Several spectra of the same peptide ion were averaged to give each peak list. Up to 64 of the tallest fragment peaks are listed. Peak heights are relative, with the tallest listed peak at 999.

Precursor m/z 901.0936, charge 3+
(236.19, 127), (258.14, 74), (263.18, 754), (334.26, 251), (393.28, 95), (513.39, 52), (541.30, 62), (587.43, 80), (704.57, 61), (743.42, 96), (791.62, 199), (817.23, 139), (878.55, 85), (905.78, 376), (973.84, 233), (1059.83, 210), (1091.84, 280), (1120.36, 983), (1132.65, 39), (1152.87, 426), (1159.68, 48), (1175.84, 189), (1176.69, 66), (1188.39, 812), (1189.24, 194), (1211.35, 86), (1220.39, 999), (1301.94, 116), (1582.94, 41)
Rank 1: VYAEGGDTVLDEAAREFAGVEEM(ox)VK
Reliability: high, 90%
Mods: oxidation on M23
Matched intensity: 62%
Peak annotations:
ion	m/z
b2	263.18
b3	334.26
y3	393.28
y9^2+	513.39
y14^2+	791.62
y8	878.55
y16^2+	905.78
y20^2+	1091.84
y21^2+	1120.36
y22-H2O^2+	1175.84
y23-H2O^2+	1211.35
y23^2+	1220.39
y24^2+	1301.94

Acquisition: Species: Zea mays. Fragmentation = HCD. Fragment m/z values are accurate only to about 0.5.